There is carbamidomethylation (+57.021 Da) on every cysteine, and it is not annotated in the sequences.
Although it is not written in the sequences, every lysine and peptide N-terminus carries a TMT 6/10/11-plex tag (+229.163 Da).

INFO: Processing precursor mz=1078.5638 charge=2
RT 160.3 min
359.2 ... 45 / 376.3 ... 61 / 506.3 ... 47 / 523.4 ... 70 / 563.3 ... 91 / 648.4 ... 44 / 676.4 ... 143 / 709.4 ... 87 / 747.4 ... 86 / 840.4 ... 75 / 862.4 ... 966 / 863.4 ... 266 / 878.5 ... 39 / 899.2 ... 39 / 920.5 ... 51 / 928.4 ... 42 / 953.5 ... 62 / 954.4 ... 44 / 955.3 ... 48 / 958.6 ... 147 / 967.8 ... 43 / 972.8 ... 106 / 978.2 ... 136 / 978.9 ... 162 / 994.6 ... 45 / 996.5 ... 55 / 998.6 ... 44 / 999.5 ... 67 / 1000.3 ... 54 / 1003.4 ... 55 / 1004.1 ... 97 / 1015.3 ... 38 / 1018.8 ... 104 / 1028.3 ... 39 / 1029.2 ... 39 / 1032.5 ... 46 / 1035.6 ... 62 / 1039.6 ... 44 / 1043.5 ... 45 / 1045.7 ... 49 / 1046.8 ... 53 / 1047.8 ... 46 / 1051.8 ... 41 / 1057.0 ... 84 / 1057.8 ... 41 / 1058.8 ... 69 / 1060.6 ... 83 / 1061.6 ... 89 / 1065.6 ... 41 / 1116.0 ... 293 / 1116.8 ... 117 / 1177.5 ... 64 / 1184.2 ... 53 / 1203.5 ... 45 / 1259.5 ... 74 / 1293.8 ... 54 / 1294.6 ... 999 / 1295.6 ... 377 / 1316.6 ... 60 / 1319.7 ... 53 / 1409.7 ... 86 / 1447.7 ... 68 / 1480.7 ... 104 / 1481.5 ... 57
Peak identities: y8 at 1294.6 | b6 at 862.4 | y8+i at 1295.6 | b6+i at 863.4 | b4 at 676.4 | y10 at 1480.7 | b3 at 563.3 | y3 at 709.4 | b5 at 747.4 | y9 at 1409.7 | y4 at 840.4 | y2 at 523.4 | b11 at 1447.7 | y5 at 953.5 | y1 at 376.3 | b10 at 1316.6 | y10+i at 1481.5 | b9 at 1203.5 | a4 at 648.4 | y5+i at 954.4 | y6-NH3 at 1065.6
Call: EFGIADPDEIMWFK [0.99]
Mass error: +3.0 ppm
Share of listed intensity explained: 56%
Bond coverage: 9 of 13
Protein match: Peroxisomal acyl-coenzyme A oxidase 1 (ACOX1, Q15067)
Residues: 76-89
Protein's organism: Homo sapiens
Stretches of unproven order: E1-G3, P7-E9

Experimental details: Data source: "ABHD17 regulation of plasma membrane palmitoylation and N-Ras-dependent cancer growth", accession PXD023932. The material is from Homo sapiens. Sample details: strain: OCI-AML3; material: cells. The protease here was trypsin. The peptide ions were fragmented by CID. Expect fragment mass errors of up to 0.5 m/z.